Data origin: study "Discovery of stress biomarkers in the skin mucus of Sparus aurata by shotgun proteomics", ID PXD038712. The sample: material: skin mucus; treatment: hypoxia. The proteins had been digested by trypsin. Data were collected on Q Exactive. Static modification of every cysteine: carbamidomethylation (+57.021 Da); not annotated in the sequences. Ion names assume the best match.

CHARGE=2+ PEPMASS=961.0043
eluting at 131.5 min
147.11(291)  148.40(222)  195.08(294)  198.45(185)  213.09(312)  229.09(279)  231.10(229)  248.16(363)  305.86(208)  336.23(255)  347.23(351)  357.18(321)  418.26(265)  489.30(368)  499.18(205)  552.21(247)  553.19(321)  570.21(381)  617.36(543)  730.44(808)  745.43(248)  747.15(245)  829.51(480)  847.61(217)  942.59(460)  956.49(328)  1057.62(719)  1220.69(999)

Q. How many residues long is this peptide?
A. The peptide has 18 residues.

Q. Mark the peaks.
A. 147.11 = y(1), 248.16 = y(2), 347.23 = y(3), 418.26 = y(4), 489.30 = y(5), 617.36 = y(6), 730.44 = y(7), 829.51 = y(8), 942.59 = y(9), 1057.62 = y(10), 1220.69 = y(11), 231.10 = b(2), 213.09 = b(2)-H2O, 570.21 = b(6)-H2O, 229.09 = int. NGG

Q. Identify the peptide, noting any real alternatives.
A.
1. ETENGGLYDIVLQAAVTK [90%]

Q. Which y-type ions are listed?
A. y1, y2, y3, y4, y5, y6, y7, y8, y9, y10 and y11.